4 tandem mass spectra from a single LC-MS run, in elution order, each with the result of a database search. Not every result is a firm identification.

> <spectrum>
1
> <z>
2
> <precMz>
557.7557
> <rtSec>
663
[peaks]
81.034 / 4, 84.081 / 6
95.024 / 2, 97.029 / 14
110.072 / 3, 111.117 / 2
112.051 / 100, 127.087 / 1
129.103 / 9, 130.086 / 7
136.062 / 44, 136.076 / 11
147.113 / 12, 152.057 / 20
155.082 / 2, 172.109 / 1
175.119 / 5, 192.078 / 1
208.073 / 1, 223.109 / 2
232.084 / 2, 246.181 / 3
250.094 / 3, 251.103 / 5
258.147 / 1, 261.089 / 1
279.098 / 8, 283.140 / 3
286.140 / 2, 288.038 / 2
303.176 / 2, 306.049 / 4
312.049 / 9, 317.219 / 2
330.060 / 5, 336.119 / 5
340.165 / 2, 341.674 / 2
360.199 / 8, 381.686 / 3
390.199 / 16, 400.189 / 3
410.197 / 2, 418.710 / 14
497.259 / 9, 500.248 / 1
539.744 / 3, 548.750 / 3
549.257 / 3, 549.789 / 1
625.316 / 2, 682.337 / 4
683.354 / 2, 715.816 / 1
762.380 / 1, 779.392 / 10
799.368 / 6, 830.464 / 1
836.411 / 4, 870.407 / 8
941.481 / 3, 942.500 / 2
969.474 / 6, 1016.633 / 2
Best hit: [+27.9949]-SYGPGQHGQR, probable, 85%
Explained peaks: y(1) +R at 175.12, y(2) +Q at 303.18, y(3) +G at 360.20, y(4) +H at 497.26, y(5) +Q at 625.32, y(6) +G at 682.34, y(6)++ at 341.67, y(7) +P at 779.39, y(7)++ at 390.20, y(8) +G at 836.41, y(8)++ at 418.71, b(2) +[+27.9949]-SY at 279.10, b(3) +G at 336.12, y(7)-NH3++ at 381.69, y(8)-NH3++ at 410.20, b(2)-H2O at 261.09, a(2) at 251.10, precursor-H2O++ at 548.75, internal-PGQ at 283.14, imm(H) at 110.07, imm(Y) at 136.08, precursor-H2O++ isotope at 549.26

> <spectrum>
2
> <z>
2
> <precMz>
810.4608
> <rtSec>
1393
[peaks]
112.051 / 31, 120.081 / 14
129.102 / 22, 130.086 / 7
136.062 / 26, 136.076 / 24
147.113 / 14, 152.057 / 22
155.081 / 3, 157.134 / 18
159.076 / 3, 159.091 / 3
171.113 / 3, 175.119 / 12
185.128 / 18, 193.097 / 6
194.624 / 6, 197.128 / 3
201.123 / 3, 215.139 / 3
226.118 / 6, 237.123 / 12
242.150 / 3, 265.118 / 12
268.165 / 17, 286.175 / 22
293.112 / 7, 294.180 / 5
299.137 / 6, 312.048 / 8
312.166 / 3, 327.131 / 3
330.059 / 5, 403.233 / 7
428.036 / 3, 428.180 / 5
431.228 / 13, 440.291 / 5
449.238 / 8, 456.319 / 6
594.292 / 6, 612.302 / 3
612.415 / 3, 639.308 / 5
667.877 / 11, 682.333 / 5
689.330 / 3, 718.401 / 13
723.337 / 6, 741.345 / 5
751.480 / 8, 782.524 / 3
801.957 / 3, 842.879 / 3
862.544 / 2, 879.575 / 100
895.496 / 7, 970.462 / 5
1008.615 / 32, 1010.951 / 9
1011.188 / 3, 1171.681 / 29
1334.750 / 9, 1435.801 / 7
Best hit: ALTYYEPGLRPVLK, confident, 99%
Explained peaks: y(1) +K at 147.11, y(4) +PVL at 456.32, y(5) +R at 612.42, y(7) +GL at 782.52, y(8) +P at 879.58, y(8)++ at 440.29, y(9) +E at 1008.62, y(10) +Y at 1171.68, y(11) +Y at 1334.75, y(11)++ at 667.88, y(12) +T at 1435.80, y(12)++ at 718.40, b(2) +AL at 185.13, b(3) +T at 286.18, b(4) +Y at 449.24, b(5) +Y at 612.30, b(6) +E at 741.35, y(1)-H2O at 129.10, y(1)-NH3 at 130.09, y(8)-NH3 at 862.54, b(3)-H2O at 268.17, b(4)-H2O at 431.23, b(5)-H2O at 594.29, b(6)-H2O at 723.34, a(2) at 157.13, internal-PG at 155.08, internal-GL at 171.11, internal-PV at 197.13, internal-LT at 215.14, internal-TY-CO at 237.12, internal-TY at 265.12, internal-YE at 293.11, internal-YY-CO at 299.14, internal-YY at 327.13, internal-TYY at 428.18, imm(Y) at 136.08

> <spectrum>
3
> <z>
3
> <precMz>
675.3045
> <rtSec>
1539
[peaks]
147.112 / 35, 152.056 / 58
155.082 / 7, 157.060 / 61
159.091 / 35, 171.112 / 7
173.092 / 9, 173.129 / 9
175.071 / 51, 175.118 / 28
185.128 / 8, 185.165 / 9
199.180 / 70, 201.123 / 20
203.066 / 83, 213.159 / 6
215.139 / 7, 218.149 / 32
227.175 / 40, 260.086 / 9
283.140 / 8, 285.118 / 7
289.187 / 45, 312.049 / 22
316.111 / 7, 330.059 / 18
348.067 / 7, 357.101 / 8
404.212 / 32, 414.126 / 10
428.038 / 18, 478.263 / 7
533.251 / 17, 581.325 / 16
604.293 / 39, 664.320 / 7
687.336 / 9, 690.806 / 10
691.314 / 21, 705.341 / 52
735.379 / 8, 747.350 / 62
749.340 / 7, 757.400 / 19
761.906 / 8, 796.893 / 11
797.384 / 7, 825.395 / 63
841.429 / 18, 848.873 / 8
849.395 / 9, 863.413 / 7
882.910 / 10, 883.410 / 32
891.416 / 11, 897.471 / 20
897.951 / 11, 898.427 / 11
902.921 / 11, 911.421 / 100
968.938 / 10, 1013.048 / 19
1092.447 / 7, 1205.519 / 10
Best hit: SDGDGVLRDW[+31.9898]WTAEDAAK, likely, 80%; SDGDGVLRDWW[+31.9898]TAEDAAK, unlikely, 5%
Localization is not certain.
Explained peaks, taking the likeliest candidate: y(1) +K at 147.11, y(2) +A at 218.15, y(3) +A at 289.19, y(4) +D at 404.21, y(5) +E at 533.25, y(6) +A at 604.29, y(7) +T at 705.34, y(8) +W at 891.42, y(11)++ +RDW[+31.9898] at 690.81, y(12)++ +L at 747.35, y(13)++ +V at 796.89, y(14)++ +G at 825.40, y(15)++ +D at 882.91, y(16)++ +G at 911.42, y(17)++ +D at 968.94, b(2) +SD at 203.07, b(3) +G at 260.09, y(2)-NH3 at 201.12, y(7)-H2O at 687.34, y(9)-NH3 at 1092.45, y(16)-NH3++ at 902.92, b(4)-H2O at 357.10, b(5)-H2O at 414.13, a(2) at 175.07, internal-TA-H2O at 155.08, internal-TA at 173.09, internal-VL-CO at 185.17, internal-VL at 213.16, internal-AED at 316.11, imm(W) at 159.09

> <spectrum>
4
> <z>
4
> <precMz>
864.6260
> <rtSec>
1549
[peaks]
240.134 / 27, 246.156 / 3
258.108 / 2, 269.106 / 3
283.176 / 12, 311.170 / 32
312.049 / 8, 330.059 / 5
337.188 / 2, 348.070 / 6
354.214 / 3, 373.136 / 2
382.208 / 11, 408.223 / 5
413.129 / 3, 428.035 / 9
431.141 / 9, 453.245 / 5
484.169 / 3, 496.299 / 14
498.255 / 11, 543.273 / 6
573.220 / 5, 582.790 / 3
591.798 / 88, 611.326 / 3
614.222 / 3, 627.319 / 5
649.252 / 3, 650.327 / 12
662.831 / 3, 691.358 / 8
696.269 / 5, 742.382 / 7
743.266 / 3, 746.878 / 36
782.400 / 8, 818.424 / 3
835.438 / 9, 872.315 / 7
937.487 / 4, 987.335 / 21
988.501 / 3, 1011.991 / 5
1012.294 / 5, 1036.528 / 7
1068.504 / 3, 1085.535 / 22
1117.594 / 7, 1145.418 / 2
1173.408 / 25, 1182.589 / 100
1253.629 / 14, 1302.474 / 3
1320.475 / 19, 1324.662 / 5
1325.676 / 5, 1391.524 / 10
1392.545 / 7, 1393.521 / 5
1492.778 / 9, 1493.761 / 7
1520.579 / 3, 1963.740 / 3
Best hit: MHETDEEDWFAEDDAAAPAAAPPTEFDHIAR, confident, 99%
Cleavage: one end was not made by the enzyme
Explained peaks: y(2) +AR at 246.16, y(4) +HI at 496.30, y(5) +D at 611.33, y(8) +TEF at 988.50, y(9) +P at 1085.54, y(9)++ at 543.27, y(10) +P at 1182.59, y(10)++ at 591.80, y(11) +A at 1253.63, y(11)++ at 627.32, y(12) +A at 1324.66, y(12)++ at 662.83, y(14) +PA at 1492.78, y(14)++ at 746.88, y(14)+++ at 498.26, y(15)++ +A at 782.40, y(21)++ at 1068.50, b(2) +MH at 269.11, b(5) +ETD at 614.22, b(6) +E at 743.27, b(7) +E at 872.32, b(8) +D at 987.34, b(9) +W at 1173.41, b(10) +F at 1320.48, b(11) +A at 1391.52, b(11)++ at 696.27, b(12) +E at 1520.58, b(17) at 1963.74, y(10)-H2O++ at 582.79, b(10)-H2O at 1302.47, a(9) at 1145.42, internal-AAP at 240.13, internal-DAA at 258.11, internal-AAAP at 311.17, internal-AAPP at 337.19, internal-DDAA at 373.14, internal-PAAAP at 408.22, internal-AEDD at 431.14, y(12) isotope at 1325.68

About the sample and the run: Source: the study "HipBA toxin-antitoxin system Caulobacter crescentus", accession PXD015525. The analysed material came from Caulobacter vibrioides NA1000. The study examines three hipBA toxin-antitoxin modules in Caulobacter crescentus and their role in antibiotic persistence and phosphorylation of aminoacyl-tRNA synthetases. These runs are an initial phosphoproteome of unstressed wild-type NA1000 in exponential growth, analysed as strong cation exchange fractions enriched for phosphopeptides. Experimental condition: strain: NA1000; material: cells; genotype: wild type; time: exponential phase; medium: PYE; extract: SCX fraction, IMAC phosphopeptide enrichment. Proteolysis was carried out with trypsin. Data were collected with HCD fragmentation on Q Exactive.